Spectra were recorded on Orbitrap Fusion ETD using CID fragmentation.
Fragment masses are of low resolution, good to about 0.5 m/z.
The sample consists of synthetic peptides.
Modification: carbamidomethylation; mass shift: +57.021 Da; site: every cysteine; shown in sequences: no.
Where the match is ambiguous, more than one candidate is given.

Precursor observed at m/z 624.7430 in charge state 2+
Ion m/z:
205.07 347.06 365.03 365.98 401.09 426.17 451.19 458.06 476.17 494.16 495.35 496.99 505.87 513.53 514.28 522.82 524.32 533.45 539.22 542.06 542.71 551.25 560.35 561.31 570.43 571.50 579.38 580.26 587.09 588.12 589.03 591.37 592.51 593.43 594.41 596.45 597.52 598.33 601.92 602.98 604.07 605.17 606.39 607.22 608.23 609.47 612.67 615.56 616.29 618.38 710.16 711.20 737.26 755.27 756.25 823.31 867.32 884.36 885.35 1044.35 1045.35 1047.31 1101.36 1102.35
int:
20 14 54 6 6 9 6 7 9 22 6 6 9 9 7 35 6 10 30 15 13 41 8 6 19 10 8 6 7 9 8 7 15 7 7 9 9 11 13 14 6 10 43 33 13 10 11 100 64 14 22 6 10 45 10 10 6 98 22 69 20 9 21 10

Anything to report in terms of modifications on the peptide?
None.

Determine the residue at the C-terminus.
Glutamate, i.e. E.

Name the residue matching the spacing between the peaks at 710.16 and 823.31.
Observed difference: 113.15. Matching residue: leucine or isoleucine (L/I). Residue mass: 113.08.

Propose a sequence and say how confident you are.
SNSHLSEECGE (prob. 99%)

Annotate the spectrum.
205.07 → y2
347.06 → y3-18
365.03 → y3
365.98 → y3 13C
426.17 → b4
476.17 → y4-18
494.16 → y4
495.35 → y4 13C
522.82 → b9^2
524.32 → y9^2
539.22 → b5
551.25 → b10^2
605.17 → y5-18
615.56 → parent-18^2
710.16 → y6
711.20 → y6 13C
737.26 → b7-18
755.27 → b7
756.25 → b7 13C
823.31 → y7
867.32 → b8-17
884.36 → b8
885.35 → b8 13C
1044.35 → b9
1045.35 → b9 13C
1047.31 → y9
1101.36 → b10
1102.35 → b10 13C

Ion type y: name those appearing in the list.
y2, y3, y4, y6, y7 and y9.

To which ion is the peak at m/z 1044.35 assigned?
For m/z 1044.35, the assignment is b9: the first 9 residues (SNSHLSEEC), charge 1+.

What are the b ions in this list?
b4, b5, b7, b8, b9 and b10.